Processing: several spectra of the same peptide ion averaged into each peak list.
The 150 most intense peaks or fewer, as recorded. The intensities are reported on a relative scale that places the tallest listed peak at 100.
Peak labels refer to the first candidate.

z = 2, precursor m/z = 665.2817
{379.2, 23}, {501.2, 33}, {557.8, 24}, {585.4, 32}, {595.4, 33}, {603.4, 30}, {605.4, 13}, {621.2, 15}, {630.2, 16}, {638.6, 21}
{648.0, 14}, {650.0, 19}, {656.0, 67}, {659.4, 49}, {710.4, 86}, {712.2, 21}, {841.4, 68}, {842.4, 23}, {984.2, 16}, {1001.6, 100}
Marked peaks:
y3 379.2
y5 595.4
y6 710.4
y7 841.4
y8 1001.6
y8²⁺ 501.2
y9²⁺ 557.8
y11²⁺ 630.2
prec-H2O²⁺ 656.0
y7 iso1 842.4
Rank 1: ASGIC(cam)MDSEGFR (secure)
Mods: carbamidomethylation on C5 | Chemical formula: C53H84N16O20S2 | Monoisotopic mass: 1328.5489 Da | Share of listed intensity explained: 67% | Cleavages seen: 7 of 11

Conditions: The sample was sourced from Danio rerio. Fragmentation: CID. Fragment tolerance: 0.5 m/z.